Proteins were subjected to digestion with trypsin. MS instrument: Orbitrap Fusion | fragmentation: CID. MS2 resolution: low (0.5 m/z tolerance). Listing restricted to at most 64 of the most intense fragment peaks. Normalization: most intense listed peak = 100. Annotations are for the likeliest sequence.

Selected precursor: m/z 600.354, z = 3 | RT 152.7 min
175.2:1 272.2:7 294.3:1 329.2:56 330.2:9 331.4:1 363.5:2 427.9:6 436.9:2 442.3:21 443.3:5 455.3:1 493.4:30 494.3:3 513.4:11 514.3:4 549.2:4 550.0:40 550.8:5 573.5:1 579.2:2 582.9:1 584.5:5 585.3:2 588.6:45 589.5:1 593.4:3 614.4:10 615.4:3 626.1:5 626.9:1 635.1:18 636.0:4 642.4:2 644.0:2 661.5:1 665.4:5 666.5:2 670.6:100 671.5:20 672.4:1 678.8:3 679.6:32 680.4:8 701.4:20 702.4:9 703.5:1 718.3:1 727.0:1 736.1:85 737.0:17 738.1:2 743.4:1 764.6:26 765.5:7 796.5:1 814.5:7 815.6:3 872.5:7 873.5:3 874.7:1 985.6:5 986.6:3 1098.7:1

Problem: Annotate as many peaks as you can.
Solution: y2 (272.2) | y3 (329.2) | y4 (442.3) | y5 (513.4) | y6 (614.4) | y7 (701.4) | y8 (814.5) | b4 (642.4) | b6 (872.5) | b7 (985.6) | b7++ (493.4) | b8 (1098.7) | b8++ (550.0) | b9++ (593.4) | b10++ (644.0) | b11++ (679.6) | b12++ (736.1) | b13++ (764.6) | b9-H2O++ (584.5) | b10-H2O++ (635.1) | b11-H2O++ (670.6) | y4 M+1 (443.3) | y5 M+1 (514.3) | y6 M+1 (615.4) | y7 M+1 (702.4) | y8 M+1 (815.6) | b6 M+1 (873.5) | b7 M+1 (986.6)

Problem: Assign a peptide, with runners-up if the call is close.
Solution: {"(tmt)-LDALTELLSTALGPR": "near certain, 99%"}

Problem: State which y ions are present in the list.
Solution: y2, y3, y4, y5, y6, y7 and y8.